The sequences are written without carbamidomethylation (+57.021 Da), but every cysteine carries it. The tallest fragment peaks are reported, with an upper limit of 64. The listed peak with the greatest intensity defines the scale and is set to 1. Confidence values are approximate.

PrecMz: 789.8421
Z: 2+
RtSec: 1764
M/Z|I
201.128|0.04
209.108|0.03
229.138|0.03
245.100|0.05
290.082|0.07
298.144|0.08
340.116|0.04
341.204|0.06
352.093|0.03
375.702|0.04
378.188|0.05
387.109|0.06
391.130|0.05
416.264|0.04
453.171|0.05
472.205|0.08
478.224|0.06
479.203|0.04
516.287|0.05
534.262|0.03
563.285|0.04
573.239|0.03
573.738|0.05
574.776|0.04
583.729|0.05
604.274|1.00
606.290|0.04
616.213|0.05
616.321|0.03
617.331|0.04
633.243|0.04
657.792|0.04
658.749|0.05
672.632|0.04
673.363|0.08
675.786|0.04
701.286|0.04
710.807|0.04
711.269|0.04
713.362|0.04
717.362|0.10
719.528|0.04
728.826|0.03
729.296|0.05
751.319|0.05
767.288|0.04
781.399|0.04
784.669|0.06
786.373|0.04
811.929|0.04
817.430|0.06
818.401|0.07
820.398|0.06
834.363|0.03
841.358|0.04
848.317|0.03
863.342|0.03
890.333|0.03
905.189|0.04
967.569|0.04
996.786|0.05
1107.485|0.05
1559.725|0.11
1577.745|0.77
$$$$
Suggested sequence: DINECETIPEACK 90%
Error: -0.3 ppm
Explained intensity: 29%
Cleavages seen: 5 of 12
Precursor neutral mass: 1577.670 Da
Stretches of unproven order: D1-I2, N3-E4, C5-E6, P9-K13
Peak annotations: y5 = 604.274; y6 = 717.362; y7 = 818.401; y9 = 1107.485; y11²⁺ = 675.786; b4 = 472.205; internal CET = 391.130

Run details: Cleaved with trypsin. Data were collected on timsTOF Pro.